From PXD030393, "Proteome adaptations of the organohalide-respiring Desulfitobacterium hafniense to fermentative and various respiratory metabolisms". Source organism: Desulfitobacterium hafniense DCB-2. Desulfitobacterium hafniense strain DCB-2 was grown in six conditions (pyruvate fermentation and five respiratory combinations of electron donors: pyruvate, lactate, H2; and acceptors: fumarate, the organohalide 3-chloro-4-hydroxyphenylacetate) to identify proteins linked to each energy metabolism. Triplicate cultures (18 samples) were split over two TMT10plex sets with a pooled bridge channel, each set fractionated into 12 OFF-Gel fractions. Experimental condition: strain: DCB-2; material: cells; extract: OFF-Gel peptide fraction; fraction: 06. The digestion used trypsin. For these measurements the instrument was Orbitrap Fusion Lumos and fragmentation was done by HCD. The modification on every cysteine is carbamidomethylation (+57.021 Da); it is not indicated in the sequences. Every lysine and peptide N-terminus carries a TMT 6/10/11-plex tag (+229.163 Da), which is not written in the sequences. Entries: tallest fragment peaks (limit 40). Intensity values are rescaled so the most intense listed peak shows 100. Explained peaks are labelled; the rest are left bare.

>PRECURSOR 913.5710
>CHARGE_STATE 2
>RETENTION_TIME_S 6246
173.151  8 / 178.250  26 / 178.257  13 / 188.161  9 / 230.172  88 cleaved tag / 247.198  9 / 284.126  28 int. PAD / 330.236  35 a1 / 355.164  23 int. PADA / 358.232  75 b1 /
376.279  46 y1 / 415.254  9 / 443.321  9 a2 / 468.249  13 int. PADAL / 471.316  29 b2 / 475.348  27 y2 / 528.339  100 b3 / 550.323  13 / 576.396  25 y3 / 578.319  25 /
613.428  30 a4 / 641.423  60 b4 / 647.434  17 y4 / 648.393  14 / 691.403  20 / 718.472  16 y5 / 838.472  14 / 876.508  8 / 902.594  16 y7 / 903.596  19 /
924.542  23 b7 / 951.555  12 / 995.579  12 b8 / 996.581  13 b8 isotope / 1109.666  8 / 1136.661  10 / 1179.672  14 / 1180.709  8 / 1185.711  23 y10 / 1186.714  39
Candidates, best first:
1. QLGLPADALAATVK (almost certain, 99%)
PTMs: only the fixed ones
Molecular formula: C77[13C]8H146N18[15N]2O23
Calculated mass: 1825.1079 Da
Precursor mass error: +10.7 ppm
Intensity explained: 72%
Bonds covered: 11 of 13
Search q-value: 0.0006
Precursor neutral mass: 1825.127 Da
Residues the ladder does not order: P5-D7
Likely interfering peptide: QGYIFLLDQSGK, charge 2, m/z 914.03; its peaks: b2 415.254, b3 578.319, y4 648.393, b4 691.403, b5 838.472, y6 876.508, b6 951.555, y8 1136.661, b8 1179.672